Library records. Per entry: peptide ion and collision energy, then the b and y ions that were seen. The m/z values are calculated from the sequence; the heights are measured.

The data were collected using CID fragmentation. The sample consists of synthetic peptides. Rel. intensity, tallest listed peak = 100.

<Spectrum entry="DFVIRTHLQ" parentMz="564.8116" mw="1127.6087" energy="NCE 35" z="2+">
<productMz>260.160 263.103 362.171 384.230 397.219 433.764 435.235 475.255 491.777 498.267 507.298 631.356 654.368 732.404 767.452 866.521 869.463 982.547</productMz>
<intensity>23 33 20 9 7 41 53 2 100 15 59 15 39 11 62 29 81 48</intensity>
<ann>"y(2)" "b(2)" "b(3)" "y(6)(2+)" "y(3)" "y(7)(2+)" "b(7)(2+)" "b(4)" "b(8)(2+)" "y(4)" "y(8)(2+)" "b(5)" "y(5)" "b(6)" "y(6)" "y(7)" "b(7)" "b(8)"</ann>
</Spectrum>

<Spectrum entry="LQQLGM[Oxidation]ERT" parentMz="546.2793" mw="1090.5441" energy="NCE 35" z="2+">
<productMz>242.150 276.167 370.208 405.209 425.708 483.293 486.750 540.314 552.245 609.266 687.349 722.350 816.392 850.409 972.493</productMz>
<intensity>22 5 14 12 24 52 93 1 5 100 7 58 5 20 10</intensity>
<ann>"b(2)" "y(2)" "b(3)" "y(3)" "y(7)(2+)" "b(4)" "b(8)(2+)" "b(5)" "y(4)" "y(5)" "b(6)" "y(6)" "b(7)" "y(7)" "b(8)"</ann>
</Spectrum>

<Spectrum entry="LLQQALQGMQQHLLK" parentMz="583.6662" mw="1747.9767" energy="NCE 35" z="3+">
<productMz>227.175 355.234 373.281 477.763 483.293 510.340 541.792 554.330 598.334 633.853 667.414 688.859 697.882 745.401 761.912 766.457 801.943 818.454 954.519</productMz>
<intensity>7 3 1 6 2 1 6 4 9 17 1 8 31 2 100 2 2 10 2</intensity>
<ann>"b(2)" "b(3)" "y(3)" "y(8)(2+)" "b(4)" "y(4)" "y(9)(2+)" "b(5)" "y(10)(2+)" "y(11)(2+)" "b(6)" "b(12)(2+)" "y(12)(2+)" "b(13)(2+)" "y(13)(2+)" "y(6)" "b(14)(2+)" "y(14)(2+)" "y(8)"</ann>
</Spectrum>

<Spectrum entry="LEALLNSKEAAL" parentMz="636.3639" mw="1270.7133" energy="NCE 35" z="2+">
<productMz>203.139 243.134 314.171 403.219 423.240 427.255 499.779 515.301 531.314 535.298 540.339 570.817 579.822 618.346 654.382 732.389 741.414 845.473 869.509 958.557 998.552 1029.594 1069.589 1140.626</productMz>
<intensity>5 12 17 1 1 14 5 7 8 23 21 100 13 43 9 34 5 21 4 4 3 12 22 12</intensity>
<ann>"y(2)" "b(2)" "b(3)" "y(4)" "y(8)(2+)" "b(4)" "b(9)(2+)" "y(10)(2+)" "y(5)" "b(10)(2+)" "b(5)" "b(11)(2+)" "y(11)(2+)" "y(6)" "b(6)" "y(7)" "b(7)" "y(8)" "b(8)" "y(9)" "b(9)" "y(10)" "b(10)" "b(11)"</ann>
</Spectrum>